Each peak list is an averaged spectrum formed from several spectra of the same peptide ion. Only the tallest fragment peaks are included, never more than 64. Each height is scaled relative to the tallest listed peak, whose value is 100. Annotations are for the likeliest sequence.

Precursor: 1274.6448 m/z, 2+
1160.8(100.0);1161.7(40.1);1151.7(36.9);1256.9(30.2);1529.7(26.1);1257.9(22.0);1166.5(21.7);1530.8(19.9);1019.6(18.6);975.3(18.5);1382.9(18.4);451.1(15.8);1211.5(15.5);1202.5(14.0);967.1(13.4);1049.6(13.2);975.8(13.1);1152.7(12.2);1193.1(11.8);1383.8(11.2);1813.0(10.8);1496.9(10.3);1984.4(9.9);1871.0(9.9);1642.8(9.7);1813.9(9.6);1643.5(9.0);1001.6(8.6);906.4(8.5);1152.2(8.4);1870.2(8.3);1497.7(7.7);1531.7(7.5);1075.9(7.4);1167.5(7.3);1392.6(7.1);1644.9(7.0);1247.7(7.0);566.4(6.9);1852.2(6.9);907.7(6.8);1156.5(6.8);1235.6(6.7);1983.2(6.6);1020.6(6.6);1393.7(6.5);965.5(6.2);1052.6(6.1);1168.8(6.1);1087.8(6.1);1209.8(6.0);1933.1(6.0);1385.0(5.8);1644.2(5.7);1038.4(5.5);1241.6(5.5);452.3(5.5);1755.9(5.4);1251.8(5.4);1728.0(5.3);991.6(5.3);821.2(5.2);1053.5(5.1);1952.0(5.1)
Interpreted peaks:
- y4, 451.1
- y5 +D, 566.4
- y10, 965.5
- y11 +S, 1052.6
- y12 +N, 1166.5
- y14 +LI, 1392.6
- y15 +H, 1529.7
- y16 +I, 1642.8
- y17 +I, 1755.9
- y18 +G, 1813.0
- y19++ +H, 975.8
- y21++ +AE, 1075.9
- y23++ +GL, 1160.8
- b9, 906.4
- b10 +I, 1019.6
- b11 +H, 1156.5
- b13 +LI, 1382.9
- b14 +N, 1496.9
- b17 +SGS, 1728.0
- b19 +AA, 1870.2
- b20 +L, 1983.2
- b21++ +D, 1049.6
- y19-NH3, 1933.1
- y23-H2O++, 1151.7
- b10-H2O, 1001.6
- b12-H2O, 1251.8
- a10, 991.6
- b10 13C, 1020.6
- y11 13C, 1053.5
- y12 13C, 1167.5
- b13 13C, 1383.8
- y14 13C, 1393.7
- y15 13C, 1530.8
- y18 13C, 1813.9
- b19 13C, 1871.0
Best candidate: LDGLAEHGIIHLINSGSAALDGSC(+57.02)K
Assignment confidence: 0.99
PTMs: carbamidomethylation on C24 | Calculated mass: 2547.2751 Da | Source protein: L-fucose isomerase (fucI, P69922) | Location: 379-403 | Order taken from the database: L1-D2, G3-L4, A5-E6, G16-S17, G22-K25

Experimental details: Sample source (organism): Escherichia coli. The peptide ions were fragmented by CID. Fragment m/z values are accurate only to about 0.5.